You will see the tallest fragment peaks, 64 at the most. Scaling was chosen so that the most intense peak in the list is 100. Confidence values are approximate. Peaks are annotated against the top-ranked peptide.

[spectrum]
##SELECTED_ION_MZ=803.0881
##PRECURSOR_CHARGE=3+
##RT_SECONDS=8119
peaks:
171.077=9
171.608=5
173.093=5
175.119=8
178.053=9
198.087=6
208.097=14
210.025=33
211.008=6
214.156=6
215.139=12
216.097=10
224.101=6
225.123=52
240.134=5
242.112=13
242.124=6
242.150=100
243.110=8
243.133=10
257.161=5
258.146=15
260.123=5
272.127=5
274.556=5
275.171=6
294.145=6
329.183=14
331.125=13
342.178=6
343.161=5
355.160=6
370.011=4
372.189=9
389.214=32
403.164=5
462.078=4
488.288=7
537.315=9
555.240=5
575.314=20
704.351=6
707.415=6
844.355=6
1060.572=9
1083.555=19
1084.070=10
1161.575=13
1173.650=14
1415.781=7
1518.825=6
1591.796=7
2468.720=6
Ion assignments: 275.171 (y2+), 389.214 (y3+), 575.314 (y5+), 704.351 (y6+), 1060.572 (y9+), 1173.650 (y10+), 1415.781 (y12+), 1083.555 (y20++), 242.150 (b2+), 329.183 (b3+), 257.161 (y2-H2O+), 258.146 (y2-NH3+), 372.189 (y3-NH3+), 225.123 (b2-NH3+), 214.156 (a2+), 173.093 (internal TA), 198.087 (internal QS-H2O), 215.139 (internal EL-CO), 216.097 (internal QS), 242.112 (internal STA-H2O), 243.110 (internal NQ), 243.133 (internal EL), 260.123 (internal STA), 342.178 (internal VNQ)
What it could be: {"LQSTASTTMAELLSRLESVNQK": 0.90}
PTMs: none; Formula: C100H175N29O37S; Precursor error: +0.0 ppm; Matched intensity: 63%; Cleavages seen: 9 of 21; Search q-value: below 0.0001; Protein match: Uncharacterized protein (LtaPh_3549900, A0A640KU21); Position in protein: 559-580; Organism: Leishmania tarentolae; Precursor neutral mass: 2406.242 Da; Order taken from the database: L1-Q2, T4-A10, E11-L12, S14-L16, S18-V19, Q21-K22

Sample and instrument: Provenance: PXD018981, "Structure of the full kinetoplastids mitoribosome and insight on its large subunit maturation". The study covers Leishmania tarentolae and Trypanosoma cruzi cruzi. Digestion: trypsin. Run on Q Exactive, fragmented with HCD.